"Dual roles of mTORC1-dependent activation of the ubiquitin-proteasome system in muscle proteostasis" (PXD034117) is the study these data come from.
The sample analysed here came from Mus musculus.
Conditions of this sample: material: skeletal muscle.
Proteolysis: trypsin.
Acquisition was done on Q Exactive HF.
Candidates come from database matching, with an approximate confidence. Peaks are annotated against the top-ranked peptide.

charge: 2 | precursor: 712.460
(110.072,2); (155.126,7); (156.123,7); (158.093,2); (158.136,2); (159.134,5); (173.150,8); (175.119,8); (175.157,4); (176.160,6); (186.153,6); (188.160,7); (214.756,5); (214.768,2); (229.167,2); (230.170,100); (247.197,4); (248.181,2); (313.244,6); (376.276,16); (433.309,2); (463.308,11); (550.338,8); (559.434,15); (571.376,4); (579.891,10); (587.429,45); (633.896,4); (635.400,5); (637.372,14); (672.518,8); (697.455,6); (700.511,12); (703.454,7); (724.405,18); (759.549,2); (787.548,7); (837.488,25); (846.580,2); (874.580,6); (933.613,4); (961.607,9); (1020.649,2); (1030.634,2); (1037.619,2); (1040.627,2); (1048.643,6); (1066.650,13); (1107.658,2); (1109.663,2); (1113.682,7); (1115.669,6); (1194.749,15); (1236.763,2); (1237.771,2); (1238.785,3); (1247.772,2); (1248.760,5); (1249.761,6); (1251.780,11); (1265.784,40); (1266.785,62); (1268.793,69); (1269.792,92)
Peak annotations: 376.276 -> y1; 463.308 -> y2; 550.338 -> y3; 637.372 -> y4; 724.405 -> y5; 837.488 -> y6; 587.429 -> b1; 700.511 -> b2; 787.548 -> b3; 874.580 -> b4; 961.607 -> b5; 1048.643 -> b6; 1030.634 -> b6-H2O; 559.434 -> a1; 672.518 -> a2; 759.549 -> a3; 846.580 -> a4; 933.613 -> a5; 1020.649 -> a6; 703.454 -> prec-H2O++; 230.170 -> tag ion
Interpretation: [+229.1629]-K[+229.1629]LSSSSK[+229.1629] (0.99)
Mods: a TMT 6/10/11-plex tag on the N-terminus, a TMT 6/10/11-plex tag on K1 and a TMT 6/10/11-plex tag on K7; Calculated mass: 1422.9015 Da; Intensity explained: 41%; Cleavages seen: 6 of 6; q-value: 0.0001; From protein: Obscurin (Obscn, A2AAJ9); Protein's organism: Mus musculus; Order not shown by the fragments: none